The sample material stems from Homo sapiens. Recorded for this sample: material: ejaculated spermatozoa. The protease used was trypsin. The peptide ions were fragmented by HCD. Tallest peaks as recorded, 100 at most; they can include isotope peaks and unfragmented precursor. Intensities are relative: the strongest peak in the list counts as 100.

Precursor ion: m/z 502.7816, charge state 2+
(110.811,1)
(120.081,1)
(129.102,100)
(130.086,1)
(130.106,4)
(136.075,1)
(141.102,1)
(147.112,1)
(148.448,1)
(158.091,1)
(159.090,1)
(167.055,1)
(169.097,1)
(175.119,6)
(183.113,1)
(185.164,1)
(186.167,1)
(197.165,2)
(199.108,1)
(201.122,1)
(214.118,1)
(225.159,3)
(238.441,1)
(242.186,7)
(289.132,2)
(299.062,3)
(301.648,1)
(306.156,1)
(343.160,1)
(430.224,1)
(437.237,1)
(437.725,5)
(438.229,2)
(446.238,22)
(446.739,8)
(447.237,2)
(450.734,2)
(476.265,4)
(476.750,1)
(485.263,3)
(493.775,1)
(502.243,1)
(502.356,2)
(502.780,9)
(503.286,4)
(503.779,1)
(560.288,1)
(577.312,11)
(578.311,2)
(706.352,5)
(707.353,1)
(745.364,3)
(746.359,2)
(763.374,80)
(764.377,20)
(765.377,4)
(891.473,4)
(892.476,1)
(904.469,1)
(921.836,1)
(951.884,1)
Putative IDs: {"LKGETGIMR": "99%"}
PTMs: none
Theoretical neutral mass: 1003.5485 Da
Matched intensity: 61%
Bonds covered: 7 of 8
Source protein: Cilia- and flagella-associated protein 57 (CFAP57, Q96MR6)
Taxon: Homo sapiens
Neutral mass: 1003.549 Da
Order taken from the database: G6-I7
Fragment ions: 175.119 [y1], 306.156 [y2], 476.265 [y4], 577.312 [y5], 706.352 [y6], 763.374 [y7], 891.473 [y8], 446.238 [y8^2], 242.186 [b2], 158.091 [y1-NH3], 289.132 [y2-NH3], 560.288 [y5-NH3], 745.364 [y7-H2O], 437.237 [y8-H2O^2], 437.725 [y8-NH3^2], 225.159 [b2-NH3], 493.775 [precursor-H2O^2], 502.780 [precursor^2], 438.229 [y8-NH3^2 iso1], 446.739 [y8^2 iso1], 447.237 [y8^2 iso2], 503.286 [precursor^2 iso1], 578.311 [y5 iso1], 707.353 [y6 iso1], 764.377 [y7 iso1], 765.377 [y7 iso2], 892.476 [y8 iso1]